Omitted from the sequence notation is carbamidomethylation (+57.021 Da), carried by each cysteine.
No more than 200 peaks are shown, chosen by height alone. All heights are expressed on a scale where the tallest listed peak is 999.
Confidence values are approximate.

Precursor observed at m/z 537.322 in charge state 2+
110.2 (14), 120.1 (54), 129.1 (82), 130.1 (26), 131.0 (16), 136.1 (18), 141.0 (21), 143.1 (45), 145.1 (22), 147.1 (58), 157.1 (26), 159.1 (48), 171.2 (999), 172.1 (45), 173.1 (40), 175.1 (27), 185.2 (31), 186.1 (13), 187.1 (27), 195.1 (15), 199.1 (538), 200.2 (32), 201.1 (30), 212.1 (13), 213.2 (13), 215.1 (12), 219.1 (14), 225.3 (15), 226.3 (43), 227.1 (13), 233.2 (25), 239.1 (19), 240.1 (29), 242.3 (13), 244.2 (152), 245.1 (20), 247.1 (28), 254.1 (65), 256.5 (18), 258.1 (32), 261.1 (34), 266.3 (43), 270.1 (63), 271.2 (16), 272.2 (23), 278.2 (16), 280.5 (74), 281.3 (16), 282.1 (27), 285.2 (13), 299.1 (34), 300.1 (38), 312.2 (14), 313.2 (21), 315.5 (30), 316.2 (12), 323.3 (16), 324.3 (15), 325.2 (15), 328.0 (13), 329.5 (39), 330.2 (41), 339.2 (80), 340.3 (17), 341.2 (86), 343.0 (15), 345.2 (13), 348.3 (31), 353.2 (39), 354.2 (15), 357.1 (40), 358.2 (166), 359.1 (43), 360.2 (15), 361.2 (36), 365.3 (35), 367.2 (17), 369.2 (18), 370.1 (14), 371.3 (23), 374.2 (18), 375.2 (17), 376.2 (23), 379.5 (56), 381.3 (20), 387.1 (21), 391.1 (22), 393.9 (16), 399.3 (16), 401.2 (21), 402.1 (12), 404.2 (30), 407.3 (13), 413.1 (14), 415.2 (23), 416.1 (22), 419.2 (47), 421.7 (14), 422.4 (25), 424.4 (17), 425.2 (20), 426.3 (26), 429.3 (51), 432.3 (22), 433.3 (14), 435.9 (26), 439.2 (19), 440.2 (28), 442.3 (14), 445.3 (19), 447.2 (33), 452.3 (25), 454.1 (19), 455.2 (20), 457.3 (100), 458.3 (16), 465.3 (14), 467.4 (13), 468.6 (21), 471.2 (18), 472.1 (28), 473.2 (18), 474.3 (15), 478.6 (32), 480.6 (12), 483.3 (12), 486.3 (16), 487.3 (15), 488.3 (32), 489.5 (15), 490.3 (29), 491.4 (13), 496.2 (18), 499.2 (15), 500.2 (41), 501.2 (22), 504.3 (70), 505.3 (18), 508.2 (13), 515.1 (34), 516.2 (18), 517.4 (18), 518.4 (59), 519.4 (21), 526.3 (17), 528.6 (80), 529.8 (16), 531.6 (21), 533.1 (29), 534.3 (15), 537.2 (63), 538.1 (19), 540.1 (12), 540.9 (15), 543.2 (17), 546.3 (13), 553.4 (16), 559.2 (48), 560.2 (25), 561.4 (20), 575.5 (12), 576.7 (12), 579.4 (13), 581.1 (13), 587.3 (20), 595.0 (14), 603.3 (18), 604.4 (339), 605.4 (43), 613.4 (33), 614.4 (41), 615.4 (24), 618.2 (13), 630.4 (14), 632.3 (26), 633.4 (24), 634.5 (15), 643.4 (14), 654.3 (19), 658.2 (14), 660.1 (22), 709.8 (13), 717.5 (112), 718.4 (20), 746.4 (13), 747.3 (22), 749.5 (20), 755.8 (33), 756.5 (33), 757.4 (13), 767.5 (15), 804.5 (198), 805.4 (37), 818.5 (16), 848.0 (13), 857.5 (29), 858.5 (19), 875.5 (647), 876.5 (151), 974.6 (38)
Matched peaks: 120.1 is imm F; 129.1 is y1-H2O; 147.1 is y1; 171.2 is a2; 199.1 is b2; 244.2 is y2; 270.1 is b3; 339.2 is b4-H2O; 341.2 is y3-NH3; 357.1 is b4; 358.2 is y3; 359.1 is y3 isotope; 440.2 is y4-NH3; 452.3 is b5-H2O; 457.3 is y4; 458.3 is y4 isotope; 528.6 is prec-H2O 2+; 604.4 is y5; 605.4 is y5 isotope; 717.5 is y6; 718.4 is y6 isotope; 804.5 is y7; 805.4 is y7 isotope; 857.5 is y8-H2O; 858.5 is y8-H2O isotope; 875.5 is y8; 876.5 is y8 isotope; 974.6 is y9
Rank 1: VVASIFVNPK
Match confidence: confident
Other possibilities: none
Modifications: none; Monoisotopic mass: 1072.6281 Da; Bond coverage: 9 of 9; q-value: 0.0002; From protein: Pantothenate synthetase (panC, A0A147I9B1); Neutral mass: 1072.629 Da; Order not shown by the fragments: none

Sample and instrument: The study's record names Rhizobium sp. Leaf68 and Sphingomonas sp. Leaf257. Peptides were generated by digestion with trypsin. Measured on Orbitrap Fusion (HCD). Fragments were measured at unit resolution, so match them within 0.5 m/z.